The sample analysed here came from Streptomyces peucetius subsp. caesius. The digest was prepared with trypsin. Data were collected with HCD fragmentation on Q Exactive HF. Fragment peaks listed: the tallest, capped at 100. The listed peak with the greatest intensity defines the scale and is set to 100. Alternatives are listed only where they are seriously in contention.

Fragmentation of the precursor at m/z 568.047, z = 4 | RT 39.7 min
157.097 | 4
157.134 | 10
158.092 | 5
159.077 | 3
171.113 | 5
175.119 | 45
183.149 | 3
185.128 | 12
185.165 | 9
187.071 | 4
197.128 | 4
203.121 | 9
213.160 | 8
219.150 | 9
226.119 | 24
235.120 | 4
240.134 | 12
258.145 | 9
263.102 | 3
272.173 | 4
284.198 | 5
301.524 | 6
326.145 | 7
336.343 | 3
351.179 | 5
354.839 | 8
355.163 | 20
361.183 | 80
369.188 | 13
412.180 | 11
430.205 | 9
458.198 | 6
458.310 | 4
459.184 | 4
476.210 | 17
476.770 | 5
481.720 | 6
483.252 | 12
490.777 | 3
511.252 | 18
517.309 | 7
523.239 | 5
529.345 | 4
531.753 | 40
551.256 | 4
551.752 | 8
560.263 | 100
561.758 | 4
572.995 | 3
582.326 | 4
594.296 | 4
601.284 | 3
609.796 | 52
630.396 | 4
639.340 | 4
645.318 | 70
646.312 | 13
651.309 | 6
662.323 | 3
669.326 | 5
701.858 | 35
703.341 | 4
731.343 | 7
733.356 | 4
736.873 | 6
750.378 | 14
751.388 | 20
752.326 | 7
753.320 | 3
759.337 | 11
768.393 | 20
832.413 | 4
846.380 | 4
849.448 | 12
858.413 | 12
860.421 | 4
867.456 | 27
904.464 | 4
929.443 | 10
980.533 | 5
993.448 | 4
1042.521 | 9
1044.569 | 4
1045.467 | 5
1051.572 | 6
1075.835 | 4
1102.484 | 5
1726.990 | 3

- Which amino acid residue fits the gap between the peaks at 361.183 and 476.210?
  The spacing of 115.027 matches asparagine (N) with deamidation, whose residue mass is 115.027.

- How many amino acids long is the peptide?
  21 residues.

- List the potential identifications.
  EKPQEGVVLAVGPGRFEN[+0.9840]GER (prob. 0.99)

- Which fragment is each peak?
  157.097 = internal GV | 157.134 = internal LA-CO | 158.092 = y1-NH3+ | 159.077 = internal EG-CO | 171.113 = internal AV | 175.119 = y1+ | 185.128 = internal LA | 185.165 = internal VL-CO | 187.071 = internal EG | 213.160 = internal VL | 226.119 = internal PQ | 240.134 = b2-H2O+ | 258.145 = b2+ | 284.198 = internal VLA | 354.839 = y9+++ | 355.163 = internal PQE | 361.183 = y3+ | 412.180 = internal PQEG | 458.198 = y4-H2O+ | 459.184 = y4-NH3+ | 476.210 = y4+ | 483.252 = b4+ | 490.777 = b9++ | 511.252 = internal PQEGV | 523.239 = y9-NH3++ | 531.753 = y9++ | 551.256 = y10-H2O++ | 551.752 = y10-NH3++ | 560.263 = y10++ | 594.296 = b5-H2O+ | 601.284 = y11-NH3++ | 609.796 = y11++ | 645.318 = y12++ | 651.309 = b6-H2O+ | 669.326 = b6+ | 701.858 = y13++ | 750.378 = b7-H2O+ | 751.388 = y14++ | 752.326 = y6+ | 768.393 = b7+ | 849.448 = b8-H2O+ | 867.456 = b8+ | 980.533 = b9+ | 1045.467 = y9-NH3+ | 1051.572 = b10+ | 1102.484 = y10-NH3+